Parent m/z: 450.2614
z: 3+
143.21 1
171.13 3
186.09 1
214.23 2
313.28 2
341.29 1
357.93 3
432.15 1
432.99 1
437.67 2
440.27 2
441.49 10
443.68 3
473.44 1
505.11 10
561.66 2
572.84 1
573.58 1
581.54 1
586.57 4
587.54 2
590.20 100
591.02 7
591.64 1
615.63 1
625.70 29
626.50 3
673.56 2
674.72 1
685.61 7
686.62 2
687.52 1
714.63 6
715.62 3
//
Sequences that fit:
- VAGIELNINHLR | 99%
Formula: C59H101N19O17 | Calculated mass: 1347.7623 Da | Precursor mass error: +0.1 ppm | Explained intensity: 67% | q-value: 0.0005 | Observed mass: 1347.762 Da
Interpreted peaks: y10++ (590.20), y11++ (625.70), y8++ (505.11), b2 (171.13), y9++ (561.66), a4 (313.28)

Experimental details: The sample under study is from Selaginella moellendorffii. The sample: run type: fraction series; material: green tissue; extract: native protein extract, size exclusion chromatography; fraction: SEC fraction 23. The proteins underwent trypsin digestion. Spectrometer: Orbitrap Fusion Lumos. Expect fragment mass errors of up to 0.5 m/z.